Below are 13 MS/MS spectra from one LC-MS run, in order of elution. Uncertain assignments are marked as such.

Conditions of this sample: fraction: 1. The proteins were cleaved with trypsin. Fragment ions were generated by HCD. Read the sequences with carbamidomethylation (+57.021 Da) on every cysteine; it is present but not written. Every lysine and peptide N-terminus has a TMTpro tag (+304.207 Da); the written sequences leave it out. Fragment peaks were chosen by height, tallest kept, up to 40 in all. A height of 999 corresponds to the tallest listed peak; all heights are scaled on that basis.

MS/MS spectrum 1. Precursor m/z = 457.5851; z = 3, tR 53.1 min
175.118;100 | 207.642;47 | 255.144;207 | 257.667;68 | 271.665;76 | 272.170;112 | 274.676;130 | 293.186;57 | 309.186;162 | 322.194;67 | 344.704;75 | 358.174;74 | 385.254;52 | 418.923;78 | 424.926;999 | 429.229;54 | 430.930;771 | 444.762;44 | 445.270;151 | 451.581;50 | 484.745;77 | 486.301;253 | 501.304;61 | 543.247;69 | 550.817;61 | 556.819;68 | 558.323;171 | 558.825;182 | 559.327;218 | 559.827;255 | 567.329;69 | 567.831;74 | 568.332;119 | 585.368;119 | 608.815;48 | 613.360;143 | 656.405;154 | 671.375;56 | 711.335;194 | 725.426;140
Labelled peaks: y1 +R (175.118); y2 +P (272.170); y3 +L (385.254); y4 +T (486.301); y5 +V (585.368); y5++ (293.186); y6 +A (656.405); b2++ +SR (274.676); b3++ +S(ph) (358.174); y2-NH3 (255.144); y7-H3PO4 (725.426); b3-H3PO4++ (309.186); b4-H3PO4++ (344.704); b6-H3PO4++ (444.762); b6-H2O++ (484.745); b7-H3PO4++ (501.304); p-H3PO4+++ (424.926); p-H2O+++ (451.581)
Putative peptide: SRS(ph)AVTLPR - firm, 98%
Precursor error: -5.0 ppm
Intensity explained: 49%
Backbone bonds with an ion: 7 of 8

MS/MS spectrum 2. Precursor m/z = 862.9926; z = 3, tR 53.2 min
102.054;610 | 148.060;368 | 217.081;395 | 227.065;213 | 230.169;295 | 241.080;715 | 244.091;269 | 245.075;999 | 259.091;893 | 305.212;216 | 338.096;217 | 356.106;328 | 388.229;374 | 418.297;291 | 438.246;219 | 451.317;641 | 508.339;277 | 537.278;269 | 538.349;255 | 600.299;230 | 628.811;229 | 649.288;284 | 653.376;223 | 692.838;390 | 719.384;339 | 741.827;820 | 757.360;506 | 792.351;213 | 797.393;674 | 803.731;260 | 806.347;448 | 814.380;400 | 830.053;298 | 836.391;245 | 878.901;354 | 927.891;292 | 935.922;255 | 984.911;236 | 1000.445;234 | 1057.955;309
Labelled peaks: y1 +E (148.060); b1 +L (418.297); b4 +EGD (719.384); b5++ +R (438.246); y2-H2O (259.091); b7-H3PO4++ (537.278); b9-H3PO4++ (649.288); b11-H3PO4++ (741.827); b12-H3PO4++ (806.347); b14-H3PO4++ (927.891); b15-H3PO4++ (984.911); imm(E) (102.054); tag ion (305.212)
Putative peptide: LEGDRS(ph)EGS(ph)GQENENEDEE - good, 95%
Precursor error: -1.7 ppm
Intensity explained: 35%
Backbone bonds with an ion: 4 of 18

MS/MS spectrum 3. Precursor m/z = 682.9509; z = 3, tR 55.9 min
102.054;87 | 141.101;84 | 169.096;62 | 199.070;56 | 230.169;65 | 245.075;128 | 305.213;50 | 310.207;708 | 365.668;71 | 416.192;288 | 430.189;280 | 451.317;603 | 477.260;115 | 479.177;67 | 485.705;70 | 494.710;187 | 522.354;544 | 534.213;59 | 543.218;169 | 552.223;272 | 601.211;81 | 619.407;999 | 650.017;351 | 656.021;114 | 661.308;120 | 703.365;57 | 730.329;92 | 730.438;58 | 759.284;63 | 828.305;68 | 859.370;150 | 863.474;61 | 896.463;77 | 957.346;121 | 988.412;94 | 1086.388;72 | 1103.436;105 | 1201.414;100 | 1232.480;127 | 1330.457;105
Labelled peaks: y1 +K (451.317); y2 +A (522.354); y3 +P (619.407); y3++ (310.207); y5 +DE (863.474); b2 +GD (477.260); b4 +S(ph)D (759.284); y4-H2O (730.438); b4-H3PO4 (661.308); b5-H3PO4 (828.305); b6-H3PO4 (957.346); b7-H3PO4 (1086.388); b8-H3PO4 (1201.414); b9-H3PO4 (1330.457); int(PA-CO) (141.101); int(PA) (169.096); int(ED) (245.075); imm(E) (102.054); tag ion (305.213)
Putative peptide: GDS(ph)DS(ph)EEDEPAK - firm, 99%
Precursor error: -2.7 ppm
Intensity explained: 59%
Backbone bonds with an ion: 6 of 11

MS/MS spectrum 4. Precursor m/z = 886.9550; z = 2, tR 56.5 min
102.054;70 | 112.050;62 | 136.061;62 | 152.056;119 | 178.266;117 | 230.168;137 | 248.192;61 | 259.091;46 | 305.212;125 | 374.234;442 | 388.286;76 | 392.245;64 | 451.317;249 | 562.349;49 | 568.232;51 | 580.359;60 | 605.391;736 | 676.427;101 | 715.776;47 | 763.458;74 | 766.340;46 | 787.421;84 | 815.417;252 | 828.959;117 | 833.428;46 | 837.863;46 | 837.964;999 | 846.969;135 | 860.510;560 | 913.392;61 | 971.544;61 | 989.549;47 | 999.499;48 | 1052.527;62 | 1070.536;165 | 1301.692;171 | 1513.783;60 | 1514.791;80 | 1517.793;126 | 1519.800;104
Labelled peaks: y1 +K (451.317); y3 +PG (605.391); y4 +A (676.427); y5 +S (763.458); y6 +P (860.510); y7 +E (989.549); y10 +PSQ (1301.692); b5 (913.392); y7-H2O (971.544); b4-H2O (766.340); b5-H3PO4 (815.417); b7-H3PO4 (999.499); b8-H3PO4 (1070.536); p-H3PO4++ (837.964); imm(E) (102.054); tag ion (305.212)
Putative peptide: S(ph)PSQEPSAPGK - firm, 99%
Precursor error: -2.7 ppm
Intensity explained: 63%
Backbone bonds with an ion: 7 of 10

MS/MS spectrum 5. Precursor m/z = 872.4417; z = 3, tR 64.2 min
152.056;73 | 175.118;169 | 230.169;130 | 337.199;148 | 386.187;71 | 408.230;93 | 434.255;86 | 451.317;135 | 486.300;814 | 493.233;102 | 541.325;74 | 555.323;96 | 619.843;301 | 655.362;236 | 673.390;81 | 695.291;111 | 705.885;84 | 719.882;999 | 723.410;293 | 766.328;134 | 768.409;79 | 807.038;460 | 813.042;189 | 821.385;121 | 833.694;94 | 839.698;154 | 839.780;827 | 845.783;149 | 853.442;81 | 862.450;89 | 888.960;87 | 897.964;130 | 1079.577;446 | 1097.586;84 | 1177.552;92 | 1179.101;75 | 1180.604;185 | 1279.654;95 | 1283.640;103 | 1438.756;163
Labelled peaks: y1 +R (175.118); y4 +PTL (486.300); y7 +PGT(ph) (821.385); y11 (1177.552); b4++ (555.323); b5++ +E (619.843); b6++ +A (655.362); b7 +E (1438.756); b7++ (719.882); b8++ +P (768.409); b10++ +ST (862.450); b11++ +A (897.964); y7-H3PO4 (723.410); y11-H3PO4 (1079.577); y13-H3PO4 (1279.654); b10-H2O++ (853.442); b11-H2O++ (888.960); p-H3PO4+++ (839.780)
Putative peptide: KENEEAEPSTAPGT(ph)PTLR - firm, 98%
Precursor error: -4.0 ppm
Intensity explained: 65%
Backbone bonds with an ion: 9 of 17

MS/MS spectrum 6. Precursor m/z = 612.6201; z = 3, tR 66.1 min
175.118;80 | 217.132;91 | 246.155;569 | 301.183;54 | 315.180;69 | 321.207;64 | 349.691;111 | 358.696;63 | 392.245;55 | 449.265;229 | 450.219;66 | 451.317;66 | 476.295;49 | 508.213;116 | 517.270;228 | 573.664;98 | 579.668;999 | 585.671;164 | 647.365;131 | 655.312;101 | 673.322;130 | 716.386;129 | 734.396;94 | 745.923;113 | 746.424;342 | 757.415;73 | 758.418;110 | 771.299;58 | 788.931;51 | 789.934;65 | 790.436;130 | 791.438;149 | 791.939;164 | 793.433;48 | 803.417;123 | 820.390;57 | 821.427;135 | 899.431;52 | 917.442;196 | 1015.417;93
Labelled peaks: y1 +R (175.118); y5 (517.270); y7 +SS(ph) (771.299); y9 +PF (1015.417); y9++ (508.213); b1 +S (392.245); b2 +G (449.265); b4 +PT (647.365); b5 +S (734.396); b6 +S (821.427); y7-H3PO4 (673.322); y8-H3PO4 (820.390); y9-H3PO4 (917.442); b5-H2O (716.386); b6-H2O (803.417); a6 (793.433)
Putative peptide: SGPTSSPFSS(ph)PASSR - good, 85% / SGPTSSPFS(ph)SPASSR - speculative, 10%
These differ only in where the modification sits.
Precursor error: -2.1 ppm
Intensity explained: 33%
Backbone bonds with an ion: 8 of 14

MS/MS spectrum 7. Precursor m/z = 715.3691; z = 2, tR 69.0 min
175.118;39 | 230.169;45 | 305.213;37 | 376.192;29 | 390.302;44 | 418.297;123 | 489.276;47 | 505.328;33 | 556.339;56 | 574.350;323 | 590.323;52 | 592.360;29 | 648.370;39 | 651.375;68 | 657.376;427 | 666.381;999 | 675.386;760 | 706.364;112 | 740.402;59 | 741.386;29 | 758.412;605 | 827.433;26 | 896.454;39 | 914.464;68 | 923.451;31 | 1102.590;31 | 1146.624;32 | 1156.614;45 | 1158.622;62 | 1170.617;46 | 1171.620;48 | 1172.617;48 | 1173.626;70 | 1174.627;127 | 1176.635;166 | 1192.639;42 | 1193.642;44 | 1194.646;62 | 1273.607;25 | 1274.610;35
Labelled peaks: y1 +R (175.118); y3 +NS (376.192); y4 +L (489.276); y5 +T (590.323); y7 +PA (758.412); b1 +L (418.297); b2 +S (505.328); y7-H2O (740.402); y7-NH3 (741.386); y8-H3PO4 (827.433); y9-H3PO4 (914.464); b3-H3PO4 (574.350); b6-H2O (923.451); a1 (390.302); p-H3PO4++ (666.381); p-H2O++ (706.364); tag ion (305.213)
Putative peptide: LSS(ph)PATLNSR - firm, 99%
Precursor error: -4.3 ppm
Intensity explained: 53%
Backbone bonds with an ion: 7 of 9

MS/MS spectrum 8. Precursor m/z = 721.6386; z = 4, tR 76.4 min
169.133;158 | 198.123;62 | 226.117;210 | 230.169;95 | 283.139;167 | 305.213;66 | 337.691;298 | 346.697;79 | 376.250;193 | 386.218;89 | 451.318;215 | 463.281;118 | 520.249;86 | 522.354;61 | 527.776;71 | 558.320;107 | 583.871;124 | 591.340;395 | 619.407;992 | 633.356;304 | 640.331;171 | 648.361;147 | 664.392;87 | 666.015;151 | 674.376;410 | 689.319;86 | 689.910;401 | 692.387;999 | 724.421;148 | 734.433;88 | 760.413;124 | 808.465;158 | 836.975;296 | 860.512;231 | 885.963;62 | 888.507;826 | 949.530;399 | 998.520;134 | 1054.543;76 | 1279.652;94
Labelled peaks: y1 +K (451.318); y2 +A (522.354); y3 +P (619.407); y4 +D (734.433); y5++ +K (583.871); y7++ +PD (689.910); y11++ (885.963); y13++ +PQ (998.520); y13+++ (666.015); b1 +A (376.250); b2 +S (463.281); b3 +Q (591.340); b4 +T (692.387); b6 +PV (888.507); y8-H3PO4++ (724.421); y10-H3PO4++ (808.465); y11-H3PO4++ (836.975); y13-H3PO4++ (949.530); b4-H2O (674.376); a4 (664.392); a6 (860.512); int(PQ-CO) (198.123); int(PQ) (226.117); int(PQG) (283.139); int(PDKD) (760.413); tag ion (305.213)
Putative peptide: ASQTPVPQGPAS(ph)PDKDPAK - firm, 98%
Precursor error: -3.7 ppm
Intensity explained: 79%
Backbone bonds with an ion: 12 of 18

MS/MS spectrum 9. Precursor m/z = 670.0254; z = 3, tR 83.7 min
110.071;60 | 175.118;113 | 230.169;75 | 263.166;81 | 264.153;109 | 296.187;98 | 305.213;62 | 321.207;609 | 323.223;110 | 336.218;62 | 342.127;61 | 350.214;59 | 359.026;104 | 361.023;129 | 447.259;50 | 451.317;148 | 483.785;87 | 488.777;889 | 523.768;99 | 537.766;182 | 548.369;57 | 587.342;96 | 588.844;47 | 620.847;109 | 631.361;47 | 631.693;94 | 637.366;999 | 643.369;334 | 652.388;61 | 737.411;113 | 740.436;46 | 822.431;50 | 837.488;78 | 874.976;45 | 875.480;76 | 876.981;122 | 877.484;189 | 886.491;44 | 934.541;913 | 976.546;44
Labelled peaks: y1 +R (175.118); y7 (740.436); y8 +P (837.488); y9 +P (934.541); b4 (737.411); b5++ +R (447.259); b6++ +T(ph) (537.766); y11-H3PO4++ (587.342); b6-H3PO4 (976.546); b6-H3PO4++ (488.777); p-H3PO4+++ (637.366); tag ion (305.213)
Putative peptide: AFVDRT(ph)PPPAAVVQR - good, 85%
Precursor error: -4.2 ppm
Intensity explained: 53%
Backbone bonds with an ion: 6 of 14

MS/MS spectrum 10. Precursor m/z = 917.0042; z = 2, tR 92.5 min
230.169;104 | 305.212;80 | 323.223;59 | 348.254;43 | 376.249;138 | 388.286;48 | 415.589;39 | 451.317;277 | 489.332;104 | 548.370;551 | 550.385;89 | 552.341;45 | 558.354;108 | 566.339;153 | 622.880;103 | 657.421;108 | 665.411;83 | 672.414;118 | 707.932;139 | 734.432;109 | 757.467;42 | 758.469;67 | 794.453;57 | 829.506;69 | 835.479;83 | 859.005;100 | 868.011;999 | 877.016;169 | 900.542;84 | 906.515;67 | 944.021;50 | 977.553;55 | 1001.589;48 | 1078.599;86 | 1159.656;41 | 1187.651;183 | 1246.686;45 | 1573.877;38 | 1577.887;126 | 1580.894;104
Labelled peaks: y1 +K (451.317); y2 +P (548.370); y4 +GE (734.432); y5 +T (835.479); y6 +A (906.515); y7 +A (977.553); y8 +T (1078.599); b1 +A (376.249); b2 +L (489.332); y9-H2O (1159.656); y10-H3PO4 (1246.686); b3-H3PO4 (558.354); b4-H3PO4 (657.421); b5-H3PO4 (758.469); b6-H3PO4 (829.506); b7-H3PO4 (900.542); b8-H3PO4 (1001.589); b10-H3PO4 (1187.651); a1 (348.254); p-H3PO4++ (868.011); tag ion (305.212)
Putative peptide: ALS(ph)VTAATGEPK - good, 95%
Precursor error: -0.2 ppm
Intensity explained: 67%
Backbone bonds with an ion: 9 of 11

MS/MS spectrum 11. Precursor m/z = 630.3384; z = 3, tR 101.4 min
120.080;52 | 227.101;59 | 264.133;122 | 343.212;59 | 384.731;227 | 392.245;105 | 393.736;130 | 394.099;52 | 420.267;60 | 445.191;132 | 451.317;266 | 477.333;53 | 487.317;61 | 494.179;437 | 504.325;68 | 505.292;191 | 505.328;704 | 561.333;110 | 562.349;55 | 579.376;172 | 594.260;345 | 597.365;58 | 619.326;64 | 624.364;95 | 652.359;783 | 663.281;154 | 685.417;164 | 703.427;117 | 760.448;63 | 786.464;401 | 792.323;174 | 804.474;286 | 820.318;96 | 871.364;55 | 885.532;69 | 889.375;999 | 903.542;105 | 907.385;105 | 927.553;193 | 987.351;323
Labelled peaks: y1 +K (451.317); y2 +Q (579.376); y8++ (619.326); b2 +EA (505.292); b3 +F (652.359); y2-NH3 (562.349); a3 (624.364); imm(F) (120.080)
Putative peptide: EAFPPSS(ph)PLQK - tentative, 55% / EAFPPS(ph)SPLQK - speculative, 10%
These differ only in where the modification sits.

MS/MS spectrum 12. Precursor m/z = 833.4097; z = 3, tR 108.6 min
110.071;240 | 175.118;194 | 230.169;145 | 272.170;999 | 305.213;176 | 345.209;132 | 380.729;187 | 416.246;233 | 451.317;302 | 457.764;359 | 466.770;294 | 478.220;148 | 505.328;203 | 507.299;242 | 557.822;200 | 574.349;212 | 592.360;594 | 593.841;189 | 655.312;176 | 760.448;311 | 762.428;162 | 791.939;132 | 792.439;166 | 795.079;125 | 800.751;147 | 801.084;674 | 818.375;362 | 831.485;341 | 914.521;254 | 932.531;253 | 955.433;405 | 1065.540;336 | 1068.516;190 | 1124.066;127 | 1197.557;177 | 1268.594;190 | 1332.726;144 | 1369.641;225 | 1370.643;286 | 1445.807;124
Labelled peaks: y1 +R (175.118); y2 +P (272.170); b2 +SL (505.328); b3 +S (592.360); b5 +PA (760.448); b6 +A (831.485); b7 +T (932.531); b11 (1332.726); b12 +L (1445.807); b13++ +H (791.939); y6-H3PO4 (655.312); y7-H3PO4 (818.375); y8-H3PO4 (955.433); y8-H3PO4++ (478.220); y9-H3PO4 (1068.516); y10-H3PO4 (1197.557); y11-H3PO4 (1268.594); y12-H3PO4 (1369.641); b3-H2O (574.349); b7-H2O (914.521); p-H3PO4+++ (800.751); imm(H) (110.071); tag ion (305.213); b13++ isotope (792.439); y12-H3PO4 isotope (1370.643)
Putative peptide: SLSPAATVTAELHYEQGS(ph)PR - good, 95%
Precursor error: -4.1 ppm
Intensity explained: 64%
Backbone bonds with an ion: 10 of 19

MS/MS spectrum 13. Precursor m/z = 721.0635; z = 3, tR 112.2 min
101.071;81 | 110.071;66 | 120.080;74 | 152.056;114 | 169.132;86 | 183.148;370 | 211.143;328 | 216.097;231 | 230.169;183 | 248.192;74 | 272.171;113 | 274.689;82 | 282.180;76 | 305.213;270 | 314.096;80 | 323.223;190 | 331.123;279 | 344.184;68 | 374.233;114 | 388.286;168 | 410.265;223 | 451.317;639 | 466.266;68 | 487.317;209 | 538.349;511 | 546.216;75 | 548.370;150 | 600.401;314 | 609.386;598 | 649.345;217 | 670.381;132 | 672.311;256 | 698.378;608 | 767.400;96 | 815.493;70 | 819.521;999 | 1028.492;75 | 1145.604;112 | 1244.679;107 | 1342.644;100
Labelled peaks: y1 +K (451.317); y2 +S (538.349); y3 +A (609.386); y5 +PL (819.521); y5++ (410.265); b3 +S(ph)LI (698.378); b6 +SQD (1028.492); b9 +SQV (1342.644); b2-H3PO4 (487.317); b3-H3PO4 (600.401); b4-H2O (767.400); b5-H3PO4 (815.493); b8-H3PO4 (1145.604); b9-H3PO4 (1244.679); a3 (670.381); int(PL-CO) (183.148); int(PL) (211.143); int(SQ) (216.097); int(PLA) (282.180); int(SQD) (331.123); imm(Q) (101.071); tag ion (305.213)
Putative peptide: S(ph)LISQDSQVPLASK - firm, 99%
Precursor error: -0.1 ppm
Intensity explained: 75%
Backbone bonds with an ion: 6 of 13